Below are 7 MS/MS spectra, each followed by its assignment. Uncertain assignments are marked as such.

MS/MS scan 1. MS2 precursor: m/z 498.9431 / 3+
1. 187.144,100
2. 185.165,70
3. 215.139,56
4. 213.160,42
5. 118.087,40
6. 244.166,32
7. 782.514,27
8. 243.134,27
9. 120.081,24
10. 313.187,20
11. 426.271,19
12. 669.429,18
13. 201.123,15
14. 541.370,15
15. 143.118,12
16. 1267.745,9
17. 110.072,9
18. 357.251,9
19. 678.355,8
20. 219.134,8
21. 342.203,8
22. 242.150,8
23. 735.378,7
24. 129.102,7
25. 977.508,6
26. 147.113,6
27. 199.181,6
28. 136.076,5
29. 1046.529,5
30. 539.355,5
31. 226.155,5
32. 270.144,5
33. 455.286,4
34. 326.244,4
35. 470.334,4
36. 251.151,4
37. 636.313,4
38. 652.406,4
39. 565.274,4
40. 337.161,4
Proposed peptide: LVLEVAQHLGESTV [85%]; else something unlisted [15%]
Theoretical neutral mass: 1493.8090 Da
Intensity explained: 31%
Protein: ATP synthase F(1) complex catalytic subunit beta, mitochondrial (Atp5f1b, P56480)
Species: Mus musculus
Annotated peaks:
m/z 110.072: Imm-H
m/z 118.087: y1
m/z 185.165: a2
m/z 201.123: y2-H2O
m/z 213.160: b2
m/z 219.134: y2
m/z 326.244: b3
m/z 337.161: int(AQH)
m/z 342.203: int(VLE)
m/z 455.286: b4

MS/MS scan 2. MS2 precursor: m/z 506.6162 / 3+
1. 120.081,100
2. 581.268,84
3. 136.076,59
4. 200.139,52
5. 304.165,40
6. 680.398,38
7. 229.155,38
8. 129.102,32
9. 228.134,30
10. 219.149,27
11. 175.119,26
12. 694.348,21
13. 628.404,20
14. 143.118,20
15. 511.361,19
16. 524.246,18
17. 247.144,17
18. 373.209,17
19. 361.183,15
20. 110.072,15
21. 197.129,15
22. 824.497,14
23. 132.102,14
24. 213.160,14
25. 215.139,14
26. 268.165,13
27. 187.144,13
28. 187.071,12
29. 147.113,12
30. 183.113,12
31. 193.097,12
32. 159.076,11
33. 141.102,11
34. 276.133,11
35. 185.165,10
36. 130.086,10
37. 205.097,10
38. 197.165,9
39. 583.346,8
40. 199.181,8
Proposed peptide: not identified

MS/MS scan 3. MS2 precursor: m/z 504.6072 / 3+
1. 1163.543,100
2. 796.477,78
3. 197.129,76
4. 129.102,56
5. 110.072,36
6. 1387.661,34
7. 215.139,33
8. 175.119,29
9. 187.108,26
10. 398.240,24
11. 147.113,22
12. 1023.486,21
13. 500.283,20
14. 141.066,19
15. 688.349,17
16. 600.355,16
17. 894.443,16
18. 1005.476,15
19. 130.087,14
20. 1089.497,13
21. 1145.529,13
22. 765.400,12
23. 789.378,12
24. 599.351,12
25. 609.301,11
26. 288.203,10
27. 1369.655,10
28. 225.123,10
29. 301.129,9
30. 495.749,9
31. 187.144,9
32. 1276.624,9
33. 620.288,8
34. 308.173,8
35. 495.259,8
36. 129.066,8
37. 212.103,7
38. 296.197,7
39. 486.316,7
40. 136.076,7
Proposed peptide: IH[+57.0215]HDQPVKPLDR [30%]; else [+57.0215]-IHHDQPVKPLDR [5%]; else something unlisted [65%]
Annotated peaks for the leading candidate:
m/z 110.072: Imm-H
m/z 175.119: y1
m/z 308.173: b2
m/z 500.283: y4

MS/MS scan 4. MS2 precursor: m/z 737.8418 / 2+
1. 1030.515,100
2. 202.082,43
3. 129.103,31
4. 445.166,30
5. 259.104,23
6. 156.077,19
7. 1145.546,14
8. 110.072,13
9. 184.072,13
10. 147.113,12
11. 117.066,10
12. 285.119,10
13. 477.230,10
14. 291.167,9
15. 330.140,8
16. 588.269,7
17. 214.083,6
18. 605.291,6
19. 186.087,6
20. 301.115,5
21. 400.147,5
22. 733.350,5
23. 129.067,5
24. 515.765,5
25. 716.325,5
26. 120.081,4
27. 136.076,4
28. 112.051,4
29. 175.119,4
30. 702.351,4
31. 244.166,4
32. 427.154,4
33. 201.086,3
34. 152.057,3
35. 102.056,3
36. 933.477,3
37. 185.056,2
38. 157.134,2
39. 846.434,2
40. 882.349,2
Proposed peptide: [+57.0215]-SGGADPSLQQGEGSK [70%]; else something unlisted [30%]
Annotated peaks:
m/z 102.056: Imm-E
m/z 117.066: a1
m/z 129.067: int(GA)
m/z 129.103: y1-H2O
m/z 147.113: y1
m/z 184.072: b2-H2O
m/z 186.087: int(QG)
m/z 202.082: b2
m/z 259.104: b3
m/z 291.167: y3
m/z 301.115: int(GGAD)
m/z 330.140: b4
m/z 427.154: b5-H2O
m/z 445.166: b5
m/z 477.230: y5
m/z 515.765: y10^2+
m/z 588.269: y6-NH3
m/z 605.291: y6
m/z 716.325: y7-NH3
m/z 733.350: y7
m/z 846.434: y8
m/z 1030.515: y10
m/z 1145.546: y11

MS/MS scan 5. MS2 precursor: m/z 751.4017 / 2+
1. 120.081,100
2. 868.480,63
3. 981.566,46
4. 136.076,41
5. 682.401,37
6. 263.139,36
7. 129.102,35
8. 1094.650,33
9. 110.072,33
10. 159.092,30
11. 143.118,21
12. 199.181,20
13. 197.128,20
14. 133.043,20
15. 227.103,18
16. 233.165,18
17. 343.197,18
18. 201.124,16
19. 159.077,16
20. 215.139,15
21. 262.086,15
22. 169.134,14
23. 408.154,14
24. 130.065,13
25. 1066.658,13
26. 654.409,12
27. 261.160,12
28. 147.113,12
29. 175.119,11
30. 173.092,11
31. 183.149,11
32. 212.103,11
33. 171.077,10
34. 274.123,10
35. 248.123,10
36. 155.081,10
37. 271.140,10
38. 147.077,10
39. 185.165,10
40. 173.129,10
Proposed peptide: RVNQAIWLLC[+57.0215]TGA [99%]
Theoretical neutral mass: 1500.7871 Da
Intensity explained: 33%
Protein: Small ribosomal subunit protein uS7 (Rps5, P97461)
Species: Mus musculus
Annotated peaks:
m/z 133.043: Imm-C(cam)
m/z 147.077: y2
m/z 159.092: Imm-W
m/z 248.123: y3
m/z 408.154: y4
m/z 654.409: a6
m/z 682.401: b6
m/z 868.480: b7
m/z 981.566: b8
m/z 1066.658: a9
m/z 1094.650: b9

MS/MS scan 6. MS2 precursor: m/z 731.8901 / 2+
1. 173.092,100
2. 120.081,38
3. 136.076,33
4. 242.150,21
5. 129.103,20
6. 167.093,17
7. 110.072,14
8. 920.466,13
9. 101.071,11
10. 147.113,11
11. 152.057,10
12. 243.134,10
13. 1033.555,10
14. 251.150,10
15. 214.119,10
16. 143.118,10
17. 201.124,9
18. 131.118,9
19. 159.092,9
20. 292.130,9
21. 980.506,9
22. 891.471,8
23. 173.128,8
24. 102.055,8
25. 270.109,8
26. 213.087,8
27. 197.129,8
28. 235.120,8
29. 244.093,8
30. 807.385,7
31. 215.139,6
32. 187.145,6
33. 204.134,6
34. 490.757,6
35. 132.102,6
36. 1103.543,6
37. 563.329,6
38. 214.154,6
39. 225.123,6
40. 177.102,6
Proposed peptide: LQMEAPHIIVGTPG [80%]; else something unlisted [20%]
Annotated peaks:
m/z 101.071: Imm-Q
m/z 102.055: Imm-E
m/z 110.072: Imm-H
m/z 173.092: y2
m/z 214.154: a2
m/z 225.123: b2-NH3
m/z 242.150: b2
m/z 807.385: b7
m/z 920.466: b8
m/z 1033.555: b9

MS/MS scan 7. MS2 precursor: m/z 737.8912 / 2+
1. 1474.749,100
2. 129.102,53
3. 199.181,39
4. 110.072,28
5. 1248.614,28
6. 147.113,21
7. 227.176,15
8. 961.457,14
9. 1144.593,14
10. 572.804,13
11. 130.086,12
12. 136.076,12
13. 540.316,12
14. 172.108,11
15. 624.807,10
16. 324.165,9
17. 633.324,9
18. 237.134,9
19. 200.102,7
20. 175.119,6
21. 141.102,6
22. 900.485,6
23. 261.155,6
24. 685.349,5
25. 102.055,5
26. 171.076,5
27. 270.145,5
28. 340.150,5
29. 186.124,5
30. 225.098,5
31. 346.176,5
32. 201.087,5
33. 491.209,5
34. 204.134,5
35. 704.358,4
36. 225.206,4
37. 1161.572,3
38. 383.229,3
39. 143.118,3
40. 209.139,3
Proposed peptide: IISSIEQKEE[+57.0215]NK [30%]; else IISSIEQKE[+57.0215]ENK [30%]; else IISSIEQK[+57.0215]EENK [15%]; else something unlisted [25%]
Annotated peaks for the leading candidate:
m/z 102.055: Imm-E
m/z 129.102: y1-H2O
m/z 130.086: y1-NH3
m/z 147.113: y1
m/z 199.181: a2
m/z 227.176: b2
m/z 261.155: y2
m/z 383.229: b4-H2O
m/z 624.807: y10^2+
m/z 704.358: y5
m/z 961.457: y7
m/z 1161.572: y9
m/z 1248.614: y10

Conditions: The sample was obtained from Mus musculus. The study asks how deficiency of insulin-degrading enzyme (IDE) affects protein homeostasis and the unfolded protein response in pancreatic beta cells. Islets from three IDE knockout and three wild-type non-obese diabetic (NOD) mice were compared by label-free proteomics, each sample injected three times. enzyme=trypsin. The experiment used timsTOF as its mass spectrometer. Charge deconvolution was applied to those fragments whose charge was readable.